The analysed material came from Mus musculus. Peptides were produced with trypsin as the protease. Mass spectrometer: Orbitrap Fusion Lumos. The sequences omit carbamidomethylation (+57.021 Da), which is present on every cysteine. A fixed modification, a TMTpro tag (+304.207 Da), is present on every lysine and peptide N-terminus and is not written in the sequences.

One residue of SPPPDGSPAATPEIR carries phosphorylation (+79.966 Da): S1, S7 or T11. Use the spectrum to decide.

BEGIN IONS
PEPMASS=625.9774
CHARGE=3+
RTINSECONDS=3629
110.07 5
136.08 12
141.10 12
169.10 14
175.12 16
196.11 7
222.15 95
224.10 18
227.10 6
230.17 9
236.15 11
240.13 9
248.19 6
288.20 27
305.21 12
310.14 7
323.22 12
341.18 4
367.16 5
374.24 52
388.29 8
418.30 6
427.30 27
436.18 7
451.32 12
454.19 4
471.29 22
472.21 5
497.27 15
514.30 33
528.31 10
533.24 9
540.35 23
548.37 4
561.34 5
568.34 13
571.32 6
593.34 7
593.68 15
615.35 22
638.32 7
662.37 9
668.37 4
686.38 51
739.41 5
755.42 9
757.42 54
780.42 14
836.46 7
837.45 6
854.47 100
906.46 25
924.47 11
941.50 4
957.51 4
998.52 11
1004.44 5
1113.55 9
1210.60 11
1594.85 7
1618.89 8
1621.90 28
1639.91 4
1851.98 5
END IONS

The site of modification is S1; the peptide is S[Phospho]PPPDGSPAATPEIR. y10+ at 998.52, y11+ at 1113.55 and y12+ at 1210.60 can be explained by S1 but not by S7. ion(s): y6+ at 686.38, y7+ at 757.42 and y8+ at 854.47 | fits: S1 | does not fit: T11.

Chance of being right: 99%
Peak annotations: 175.12 is y1+, 288.20 is y2+, 514.30 is y4+, 615.35 is y5+, 686.38 is y6+, 757.42 is y7+, 854.47 is y8+, 941.50 is y9+, 998.52 is y10+, 1113.55 is y11+, 1210.60 is y12+, 472.21 is b1+, 497.27 is y4-NH3+, 668.37 is y6-H2O+, 739.41 is y7-H2O+, 836.46 is y8-H2O+, 471.29 is b2-H3PO4+, 568.34 is b3-H3PO4+, 780.42 is b5-H3PO4+, 837.45 is b6-H3PO4+, 924.47 is b7-H3PO4+, 1004.44 is b7-H2O+, 638.32 is a3+, 141.10 is int. PA-CO, 169.10 is int. PA, 227.10 is int. PE, 240.13 is int. PAA, 310.14 is int. PPD, 341.18 is int. PAAT, 367.16 is int. PPDG, 454.19 is int. PPDGS, 305.21 is intact tag